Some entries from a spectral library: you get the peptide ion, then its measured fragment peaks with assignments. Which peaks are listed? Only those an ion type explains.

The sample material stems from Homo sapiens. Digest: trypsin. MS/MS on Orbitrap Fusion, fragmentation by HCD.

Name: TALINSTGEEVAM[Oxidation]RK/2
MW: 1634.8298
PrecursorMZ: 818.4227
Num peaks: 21
129.101 15 y1-H2O+
145.095 16 a2+
173.091 62 b2+
286.174 100 b3+
303.210 9 y2+
371.263 11 a4+
399.259 17 b4+
521.286 12 y4+
619.289 19 y11++
675.834 20 y12++
732.373 32 y13++
786.417 57 parent-CH4SO++
809.903 16 parent-NH3++
935.457 27 y8+
1036.508 18 y9+
1059.532 13 y10-CH4SO+
1123.529 26 y10+
1173.568 32 y11-CH4SO+
1220.558 9 y11-NH3+
1237.569 46 y11+
1350.650 14 y12+
Confidence: near certain

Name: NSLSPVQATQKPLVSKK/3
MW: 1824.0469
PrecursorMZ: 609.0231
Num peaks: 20
129.102 37 y1-H2O+
130.086 8 y1-NH3+
147.112 17 y1+
174.086 21 a2+
202.082 27 b2+
275.207 8 y2+
297.156 12 b3-H2O+
315.166 23 b3+
362.239 13 y3+
396.226 8 internal PVQA
402.196 7 b4+
605.863 9 y11-NH3++
614.375 12 y11++
671.447 16 y6+
712.437 64 y13++
712.936 81 y13++ iso1
755.950 90 y14++
756.453 100 y14++ iso1
812.490 19 y15++
812.993 30 y15++ iso1
Confidence: near certain